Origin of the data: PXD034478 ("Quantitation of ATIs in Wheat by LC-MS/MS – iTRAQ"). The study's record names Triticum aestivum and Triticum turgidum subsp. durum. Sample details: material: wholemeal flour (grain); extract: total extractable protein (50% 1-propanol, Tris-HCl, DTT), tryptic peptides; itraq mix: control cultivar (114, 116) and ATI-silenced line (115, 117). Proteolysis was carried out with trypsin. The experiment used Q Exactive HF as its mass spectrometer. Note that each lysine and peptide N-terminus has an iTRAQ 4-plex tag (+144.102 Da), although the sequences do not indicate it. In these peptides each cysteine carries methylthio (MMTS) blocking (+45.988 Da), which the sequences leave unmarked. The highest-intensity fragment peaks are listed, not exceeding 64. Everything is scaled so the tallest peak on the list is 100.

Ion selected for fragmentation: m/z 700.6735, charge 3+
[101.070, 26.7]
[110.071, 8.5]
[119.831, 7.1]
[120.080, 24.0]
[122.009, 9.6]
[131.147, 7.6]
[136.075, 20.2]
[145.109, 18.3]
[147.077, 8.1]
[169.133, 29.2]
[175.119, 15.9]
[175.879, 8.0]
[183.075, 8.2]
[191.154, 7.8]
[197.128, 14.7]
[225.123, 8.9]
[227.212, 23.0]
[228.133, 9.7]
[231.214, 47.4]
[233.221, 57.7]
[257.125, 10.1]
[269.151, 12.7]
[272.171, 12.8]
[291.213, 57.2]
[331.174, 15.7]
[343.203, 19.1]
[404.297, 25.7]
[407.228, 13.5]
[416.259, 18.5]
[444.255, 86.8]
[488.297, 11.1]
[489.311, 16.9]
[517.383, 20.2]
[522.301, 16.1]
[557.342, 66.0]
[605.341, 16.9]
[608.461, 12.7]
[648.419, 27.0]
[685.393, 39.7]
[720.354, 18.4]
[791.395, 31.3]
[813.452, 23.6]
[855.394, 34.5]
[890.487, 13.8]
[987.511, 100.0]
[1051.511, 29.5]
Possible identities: {"DALLQQCSPVADM(+15.99)SFLR": 0.99}
Calculated monoisotopic mass: 2098.9972 Da
Error: +0.7 ppm
Intensity explained: 42%
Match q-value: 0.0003
Precursor neutral mass: 2098.999 Da
Order not fixed by the main ion series: D1-A2, C7-S8, P9-V10, A11-M13, S14-L16
Matched peaks: 175.119 = y_1, 522.301 = y_4, 855.394 = y_7, 1051.511 = y_9, 331.174 = b_2, 444.255 = b_3, 557.342 = b_4, 685.393 = b_5, 813.452 = b_6, 605.341 = y_5-CH4SO, 791.395 = y_7-CH4SO, 416.259 = a_3, 101.070 = Imm-Q, 120.080 = Imm-F, 145.109 = whole tag